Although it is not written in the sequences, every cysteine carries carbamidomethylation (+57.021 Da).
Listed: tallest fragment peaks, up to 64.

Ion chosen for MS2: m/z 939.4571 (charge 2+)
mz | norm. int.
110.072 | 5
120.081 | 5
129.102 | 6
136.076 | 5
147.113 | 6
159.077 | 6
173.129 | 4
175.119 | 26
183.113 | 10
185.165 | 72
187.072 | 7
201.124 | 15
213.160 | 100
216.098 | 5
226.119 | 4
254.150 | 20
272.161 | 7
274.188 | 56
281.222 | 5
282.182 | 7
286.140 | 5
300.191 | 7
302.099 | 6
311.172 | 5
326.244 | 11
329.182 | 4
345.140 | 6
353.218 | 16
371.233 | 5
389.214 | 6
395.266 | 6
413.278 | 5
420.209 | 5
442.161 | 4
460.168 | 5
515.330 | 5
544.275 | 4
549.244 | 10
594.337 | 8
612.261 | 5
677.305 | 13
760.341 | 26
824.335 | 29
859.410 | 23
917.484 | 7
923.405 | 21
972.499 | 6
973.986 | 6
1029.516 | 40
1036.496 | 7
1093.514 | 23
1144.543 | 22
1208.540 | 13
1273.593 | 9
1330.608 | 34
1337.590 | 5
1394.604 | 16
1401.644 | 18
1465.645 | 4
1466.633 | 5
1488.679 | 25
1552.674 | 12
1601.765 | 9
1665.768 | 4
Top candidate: IVISAGEDGLVM[Oxidation]QCDVR, possible; or LVLSAGEDGLVM[Oxidation]QCDVR, possible
I/L variants: identical fragment masses.
Neutral mass: 1876.900 Da
Labelled peaks, assuming the first:
* 159.077 = internal SA
* 173.129 = internal IS-28
* 175.119 = y_1
* 183.113 = internal IS-18
* 185.165 = a_2
* 187.072 = internal GE
* 201.124 = internal IS
* 213.160 = b_2
* 216.098 = internal SAG
* 254.150 = internal ISA-18
* 272.161 = internal ISA
* 274.188 = y_2
* 282.182 = internal VIS-18
* 286.140 = internal DGL
* 300.191 = internal VIS
* 302.099 = internal GED
* 326.244 = b_3
* 329.182 = internal ISAG
* 345.140 = internal SAGE
* 389.214 = y_3
* 395.266 = b_4-18
* 413.278 = b_4
* 549.244 = y_4
* 677.305 = y_5
* 760.341 = y_6-64
* 824.335 = y_6
* 859.410 = y_7-64
* 923.405 = y_7
* 972.499 = y_8-64
* 1029.516 = y_9-64
* 1036.496 = y_8
* 1093.514 = y_9
* 1144.543 = y_10-64
* 1208.540 = y_10
* 1273.593 = y_11-64
* 1330.608 = y_12-64
* 1337.590 = y_11
* 1394.604 = y_12
* 1401.644 = y_13-64
* 1465.645 = y_13
* 1488.679 = y_14-64
* 1552.674 = y_14
* 1601.765 = y_15-64
* 1665.768 = y_15

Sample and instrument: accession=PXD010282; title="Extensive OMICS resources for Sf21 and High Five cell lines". Species in the dataset: Spodoptera frugiperda and Trichoplusia ni. Recorded for this sample: strain: Sf21; material: cells; extract: tryptic peptides, high pH reversed-phase prefractionated; method: MaxQuant Andromeda peak list, HCD FTMS. The peptides result from digestion with trypsin. Multiply charged fragments may be listed at their singly charged m/z, since the data were charge-deconvoluted.